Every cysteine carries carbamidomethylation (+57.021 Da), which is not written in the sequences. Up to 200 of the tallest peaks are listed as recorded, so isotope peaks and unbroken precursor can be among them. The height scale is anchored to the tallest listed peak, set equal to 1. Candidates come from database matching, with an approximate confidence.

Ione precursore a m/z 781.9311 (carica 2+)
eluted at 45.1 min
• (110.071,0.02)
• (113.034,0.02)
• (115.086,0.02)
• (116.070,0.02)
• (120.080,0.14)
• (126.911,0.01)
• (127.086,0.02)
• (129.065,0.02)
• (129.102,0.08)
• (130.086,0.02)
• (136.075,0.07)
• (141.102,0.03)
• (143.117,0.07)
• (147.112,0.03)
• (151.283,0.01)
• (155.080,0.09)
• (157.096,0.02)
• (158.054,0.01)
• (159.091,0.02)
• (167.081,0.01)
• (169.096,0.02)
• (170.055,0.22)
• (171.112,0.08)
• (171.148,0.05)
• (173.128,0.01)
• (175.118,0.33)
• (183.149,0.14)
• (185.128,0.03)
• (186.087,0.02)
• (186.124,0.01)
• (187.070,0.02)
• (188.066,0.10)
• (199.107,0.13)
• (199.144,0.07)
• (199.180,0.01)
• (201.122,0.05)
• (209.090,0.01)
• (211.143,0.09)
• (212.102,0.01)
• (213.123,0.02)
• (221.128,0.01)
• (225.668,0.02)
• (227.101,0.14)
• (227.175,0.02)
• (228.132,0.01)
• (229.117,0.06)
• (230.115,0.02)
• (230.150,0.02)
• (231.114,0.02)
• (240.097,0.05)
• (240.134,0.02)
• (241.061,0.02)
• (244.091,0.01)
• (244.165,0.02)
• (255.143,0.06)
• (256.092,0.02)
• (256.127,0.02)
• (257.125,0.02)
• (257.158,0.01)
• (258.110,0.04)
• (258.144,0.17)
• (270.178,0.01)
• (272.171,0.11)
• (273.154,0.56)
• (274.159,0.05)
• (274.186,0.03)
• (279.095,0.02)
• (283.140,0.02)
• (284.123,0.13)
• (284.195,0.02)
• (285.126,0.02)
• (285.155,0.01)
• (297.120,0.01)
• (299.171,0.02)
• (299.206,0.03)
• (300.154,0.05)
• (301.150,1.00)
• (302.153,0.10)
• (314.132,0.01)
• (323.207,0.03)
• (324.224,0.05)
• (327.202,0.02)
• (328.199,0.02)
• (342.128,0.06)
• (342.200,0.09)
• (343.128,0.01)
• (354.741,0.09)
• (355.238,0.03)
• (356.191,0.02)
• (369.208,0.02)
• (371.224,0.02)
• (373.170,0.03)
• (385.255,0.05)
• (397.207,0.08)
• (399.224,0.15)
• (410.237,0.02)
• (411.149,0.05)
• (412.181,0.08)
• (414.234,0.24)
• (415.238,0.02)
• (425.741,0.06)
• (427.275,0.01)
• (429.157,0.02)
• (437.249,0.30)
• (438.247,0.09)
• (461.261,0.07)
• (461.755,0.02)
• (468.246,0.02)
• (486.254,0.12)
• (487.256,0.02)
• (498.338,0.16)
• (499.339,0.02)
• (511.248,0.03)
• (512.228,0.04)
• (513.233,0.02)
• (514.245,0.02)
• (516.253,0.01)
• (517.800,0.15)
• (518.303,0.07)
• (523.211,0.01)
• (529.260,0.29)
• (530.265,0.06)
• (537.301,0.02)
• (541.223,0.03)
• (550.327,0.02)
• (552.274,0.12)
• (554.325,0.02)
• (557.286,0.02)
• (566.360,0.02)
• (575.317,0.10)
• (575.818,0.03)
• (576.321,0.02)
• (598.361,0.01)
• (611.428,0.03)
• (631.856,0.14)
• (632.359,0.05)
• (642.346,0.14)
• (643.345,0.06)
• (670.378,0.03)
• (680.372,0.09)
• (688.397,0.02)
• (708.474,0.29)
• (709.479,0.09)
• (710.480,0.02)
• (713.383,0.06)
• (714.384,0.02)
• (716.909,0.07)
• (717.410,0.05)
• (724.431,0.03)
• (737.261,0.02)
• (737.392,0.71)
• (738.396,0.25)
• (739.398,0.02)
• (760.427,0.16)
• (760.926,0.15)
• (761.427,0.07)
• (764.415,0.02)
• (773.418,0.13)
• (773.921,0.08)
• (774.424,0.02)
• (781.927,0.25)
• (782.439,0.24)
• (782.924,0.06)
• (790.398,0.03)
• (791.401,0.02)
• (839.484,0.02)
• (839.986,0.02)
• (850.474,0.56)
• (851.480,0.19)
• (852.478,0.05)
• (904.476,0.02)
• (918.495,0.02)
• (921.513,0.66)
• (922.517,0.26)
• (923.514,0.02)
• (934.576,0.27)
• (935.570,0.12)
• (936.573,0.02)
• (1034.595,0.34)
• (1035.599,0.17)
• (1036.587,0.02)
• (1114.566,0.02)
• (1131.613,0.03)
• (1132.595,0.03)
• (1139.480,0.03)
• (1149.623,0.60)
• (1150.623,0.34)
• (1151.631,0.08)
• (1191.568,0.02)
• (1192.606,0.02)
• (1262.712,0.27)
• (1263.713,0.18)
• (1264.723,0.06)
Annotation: 175.12: y1 +R, 274.19: y2 +V, 437.25: y3 +Y, 552.27: y4 +D, 680.37: y5 +K, 737.39: y6 +G, 850.47: y7 +L, 425.74: y7²⁺, 921.51: y8 +A, 461.26: y8²⁺, 1034.60: y9 +L, 517.80: y9²⁺, 1149.62: y10 +D, 575.32: y10²⁺, 1262.71: y11 +L, 631.86: y11²⁺, 688.40: y12²⁺ +L, 716.91: y13²⁺ +G, 188.07: b2 +(carb)-SG, 301.15: b3 +L, 414.23: b4 +L, 529.26: b5 +D, 642.35: b6 +L, 713.38: b7 +A, 257.16: y2-NH3, 1131.61: y10-H2O, 1132.60: y10-NH3, 170.06: b2-H2O, 283.14: b3-H2O, 511.25: b5-H2O, 273.15: a3, 773.42: p-NH3²⁺, 781.93: p²⁺, 143.12: internal GL-CO, 171.11: internal GL, 185.13: internal LA, 186.12: internal GK, 199.18: internal LL-CO, 201.12: internal LD-CO, 227.18: internal LL, 229.12: internal LD, 279.10: internal DY, 284.20: internal GLL, 299.21: internal LGK, 300.15: internal DLA, 342.20: internal LLD, 399.22: internal GLLD, 136.08: Imm-Y, 274.16: a3 isotope, 302.15: b3 isotope, 415.24: b4 isotope, 518.30: y9²⁺ isotope, 530.27: b5 isotope, 575.82: y10²⁺ isotope, 576.32: y10²⁺ 2nd isotope, 632.36: y11²⁺ isotope, 643.35: b6 isotope, 714.38: b7 isotope, 717.41: y13²⁺ isotope, 738.40: y6 isotope, 739.40: y6 2nd isotope, 773.92: p-NH3²⁺ isotope, 774.42: p-NH3²⁺ 2nd isotope, 851.48: y7 isotope, 852.48: y7 2nd isotope, 922.52: y8 isotope, 923.51: y8 2nd isotope, 1035.60: y9 isotope, 1150.62: y10 isotope, 1151.63: y10 2nd isotope, 1263.71: y11 isotope, 1264.72: y11 2nd isotope
First choice: (carb)-SGLLDLALGKDYVR
Reliability: secure
Calculated mass: 1561.8464 Da | Mass error: +0.8 ppm | Intensity explained: 66% | Observed mass: 1561.848 Da

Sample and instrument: Sample origin: Homo sapiens. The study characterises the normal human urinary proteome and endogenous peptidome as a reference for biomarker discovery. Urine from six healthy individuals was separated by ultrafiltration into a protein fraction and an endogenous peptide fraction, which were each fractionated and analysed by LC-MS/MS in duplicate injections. Peptide fragmentation: HCD.